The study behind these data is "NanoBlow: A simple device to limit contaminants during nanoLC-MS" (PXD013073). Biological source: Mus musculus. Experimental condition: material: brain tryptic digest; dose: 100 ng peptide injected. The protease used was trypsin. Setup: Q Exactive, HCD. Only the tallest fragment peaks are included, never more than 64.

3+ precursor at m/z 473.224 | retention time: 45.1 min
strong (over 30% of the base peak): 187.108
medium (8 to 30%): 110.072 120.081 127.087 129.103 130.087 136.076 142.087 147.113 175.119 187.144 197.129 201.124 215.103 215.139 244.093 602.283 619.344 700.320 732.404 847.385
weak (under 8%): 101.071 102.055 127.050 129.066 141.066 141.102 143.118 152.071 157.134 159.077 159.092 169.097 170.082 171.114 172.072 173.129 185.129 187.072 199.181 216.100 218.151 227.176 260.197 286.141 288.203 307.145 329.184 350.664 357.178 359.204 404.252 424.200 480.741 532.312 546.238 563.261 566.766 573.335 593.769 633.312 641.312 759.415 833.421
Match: DVAGDIFHQQC(+57.02)K [confident]
PTMs: carbamidomethylation on C11
Theoretical neutral mass: 1416.6456 Da
Matched intensity: 56%
Backbone bonds with an ion: 8 of 11
Matched peaks: 187.108 [a2] | 129.103 [y1-H2O] | 215.103 [b2] | 602.283 [y10²⁺] | 244.093 [internal AGD] | 147.113 [y1] | 110.072 [Imm-H] | 120.081 [Imm-F] | 700.320 [y5] | 847.385 [y6] | 130.087 [y1-NH3] | 566.766 [y9²⁺] | 307.145 [y2] | 286.141 [b3] | 101.071 [Imm-Q] | 143.118 [internal VA-CO] | 424.200 [y6²⁺] | 546.238 [y4-NH3] | 129.066 [internal AG] | 563.261 [y4] | 357.178 [internal AGDI] | 480.741 [y7²⁺] | 171.114 [internal VA] | 350.664 [y5²⁺] | 593.769 [y10-NH3²⁺]